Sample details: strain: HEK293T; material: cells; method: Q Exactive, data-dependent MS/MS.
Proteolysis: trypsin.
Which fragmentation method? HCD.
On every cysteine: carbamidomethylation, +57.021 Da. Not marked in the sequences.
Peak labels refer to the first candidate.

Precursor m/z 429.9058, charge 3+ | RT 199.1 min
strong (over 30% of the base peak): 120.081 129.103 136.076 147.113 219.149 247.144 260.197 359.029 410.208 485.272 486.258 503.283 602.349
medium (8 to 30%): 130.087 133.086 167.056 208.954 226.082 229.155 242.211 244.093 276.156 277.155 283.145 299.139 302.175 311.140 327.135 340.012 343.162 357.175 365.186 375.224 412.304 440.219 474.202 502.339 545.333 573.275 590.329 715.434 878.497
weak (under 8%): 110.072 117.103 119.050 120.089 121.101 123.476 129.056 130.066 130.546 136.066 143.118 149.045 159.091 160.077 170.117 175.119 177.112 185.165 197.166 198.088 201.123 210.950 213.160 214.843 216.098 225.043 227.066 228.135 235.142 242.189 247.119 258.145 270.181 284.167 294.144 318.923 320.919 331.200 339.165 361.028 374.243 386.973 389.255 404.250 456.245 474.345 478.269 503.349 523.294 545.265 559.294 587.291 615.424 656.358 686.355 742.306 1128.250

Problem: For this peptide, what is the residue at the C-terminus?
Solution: K, lysine.

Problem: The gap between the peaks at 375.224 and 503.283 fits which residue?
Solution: Gap: 128.059 | Match: glutamine (Q) | Residue mass: 128.059

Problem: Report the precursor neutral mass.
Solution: 1286.696 Da. Working: subtract the proton mass 1.00728 from the m/z, then multiply by 3.

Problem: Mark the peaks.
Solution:
* 136.076 = imm. Y
* 247.144 = b2
* 410.208 = b3
* 260.197 = y2
* 486.258 = y4-NH3
* 147.113 = y1
* 129.103 = y1-H2O
* 219.149 = a2
* 503.283 = y4
* 120.081 = imm. F
* 602.349 = y5
* 485.272 = y4-H2O
* 375.224 = y3
* 130.087 = y1-NH3
* 299.139 = internal-YY-CO
* 244.093 = internal-QD
* 311.140 = internal-FY
* 474.202 = internal-FYY
* 343.162 = internal-VQD
* 327.135 = internal-YY
* 283.145 = internal-FY-CO
* 357.175 = internal-QDL
* 277.155 = internal-YL
* 573.275 = b4
* 715.434 = y6
* 440.219 = internal-YYL
* 878.497 = y7
* 228.135 = internal-VQ
* 242.189 = y2-H2O
* 686.355 = b5
* 185.165 = internal-LV-CO
* 587.291 = internal-FYYL
* 456.245 = internal-LVQD
* 213.160 = internal-LV
* 216.098 = internal-QD-CO

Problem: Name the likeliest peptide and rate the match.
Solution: VFYYLVQDLK (secure)

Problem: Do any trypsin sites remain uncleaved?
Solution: No site was missed.